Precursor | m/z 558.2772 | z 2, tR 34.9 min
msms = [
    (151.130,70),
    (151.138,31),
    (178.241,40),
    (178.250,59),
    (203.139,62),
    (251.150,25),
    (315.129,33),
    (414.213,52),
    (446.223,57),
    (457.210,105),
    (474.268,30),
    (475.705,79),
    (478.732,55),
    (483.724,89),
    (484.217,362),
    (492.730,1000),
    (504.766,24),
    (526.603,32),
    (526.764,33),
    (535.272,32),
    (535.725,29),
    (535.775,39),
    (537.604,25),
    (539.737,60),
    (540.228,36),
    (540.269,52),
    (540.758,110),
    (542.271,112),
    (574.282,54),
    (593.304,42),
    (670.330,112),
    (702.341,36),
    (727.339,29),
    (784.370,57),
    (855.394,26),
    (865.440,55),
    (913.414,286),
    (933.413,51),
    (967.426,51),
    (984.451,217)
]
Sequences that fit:
#1 YHIQQNEAL | near certain
Modifications: none
Precursor error: -0.8 ppm
Backbone bonds with an ion: 6 of 8
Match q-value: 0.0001
Protein's organism: Homo sapiens
Neutral mass: 1114.540 Da
Order not shown by the fragments: Y1-I3
Peak labels:
203.14	y2
446.22	y4
574.28	y5
702.34	y6
414.21	b3
542.27	b4
670.33	b5
784.37	b6
913.41	b7
457.21	b7++
984.45	b8
492.73	b8++
967.43	b8-NH3
483.72	b8-H2O++
484.22	b8-NH3++
251.15	int. HI
315.13	int. NEA

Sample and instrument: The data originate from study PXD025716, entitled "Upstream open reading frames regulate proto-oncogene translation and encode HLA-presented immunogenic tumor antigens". The sample was prepared from Homo sapiens. Sample conditions: material: CD34-enriched hematopoietic progenitor cells from mobilized blood; clinical group: benign (no hematological malignancy); extract: HLA class I peptides (W6/32 immunoaffinity); method: nano-LC-MS/MS, Orbitrap Fusion Lumos, CID, positive. Data were acquired on peptides that had not been treated with a protease. Fragmented by CID.